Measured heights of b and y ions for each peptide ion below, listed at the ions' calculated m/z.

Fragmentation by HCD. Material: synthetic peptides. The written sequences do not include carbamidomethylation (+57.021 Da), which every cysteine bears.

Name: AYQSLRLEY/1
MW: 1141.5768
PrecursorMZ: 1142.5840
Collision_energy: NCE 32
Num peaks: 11
235.108 180 b2
363.166 350 b3
450.198 390 b4
563.282 340 b5
580.309 210 y4
693.393 170 y5
719.383 869 b6
780.425 120 y6
832.468 150 b7
908.484 80 y7
961.510 999 b8

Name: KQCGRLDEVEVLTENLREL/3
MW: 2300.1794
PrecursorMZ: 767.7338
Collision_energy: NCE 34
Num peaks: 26
132.102 50 y1
257.161 80 b2
315.661 20 b5++
417.191 20 b3
417.246 110 y3
429.716 300 b7++
437.735 20 y7++
494.237 360 b8++
543.772 340 b9++
608.293 999 b10++
630.314 20 b5
644.373 350 y5
657.827 390 b11++
714.369 60 b12++
764.893 20 b13++
773.415 380 y6
829.414 10 b14++
858.425 90 b7
874.463 929 y7
886.436 10 b15++
943.005 50 y16++
987.547 519 y8
1023.020 210 y17++
1086.615 220 y9
1087.050 170 y18++
1314.647 40 b11

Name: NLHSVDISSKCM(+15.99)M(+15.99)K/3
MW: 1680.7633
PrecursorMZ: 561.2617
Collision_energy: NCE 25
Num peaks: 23
147.113 50 y1
228.134 130 b2
294.148 10 y2
301.111 20 y4++
365.158 30 y5++
365.193 150 b3
408.674 50 y6++
433.722 30 b8++
452.190 80 y7++
477.238 80 b9++
508.732 639 y8++
566.246 40 y9++
601.214 70 y4
615.780 100 y10++
659.296 519 y11++
666.321 370 b6
727.825 999 y12++
729.309 30 y5
779.405 60 b7
784.367 30 y13++
816.341 70 y6
866.437 20 b8
903.373 80 y7

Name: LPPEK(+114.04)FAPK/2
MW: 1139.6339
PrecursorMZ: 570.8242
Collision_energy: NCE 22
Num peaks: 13
211.144 250 b2
244.166 60 y2
315.203 10 y3
462.271 10 y4
465.756 190 y7++
514.282 999 y8++
679.377 10 b5
704.409 20 y5
826.446 10 b6
833.452 10 y6
897.483 60 b7
930.504 679 y7
1027.557 20 y8

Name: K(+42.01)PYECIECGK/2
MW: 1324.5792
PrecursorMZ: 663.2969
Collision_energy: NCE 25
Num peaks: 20
147.113 60 y1
204.134 160 y2
268.166 370 b2
364.165 310 y3
431.229 280 b3
481.718 10 b7++
493.208 170 y4
529.718 140 y8++
560.271 180 b4
578.244 999 y9++
606.292 80 y5
720.302 60 b5
766.322 300 y6
833.386 90 b6
895.365 290 y7
962.429 160 b7
1058.428 559 y8
1122.459 50 b8
1155.481 619 y9
1179.481 40 b9

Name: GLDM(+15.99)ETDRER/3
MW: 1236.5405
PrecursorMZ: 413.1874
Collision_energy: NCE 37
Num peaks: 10
171.113 272 b2
175.119 672 y1
230.635 999 y3++
288.148 127 y4++
304.162 200 y2
338.672 381 y5++
403.194 291 y6++
460.263 91 y3
476.711 164 y7++
534.225 164 y8++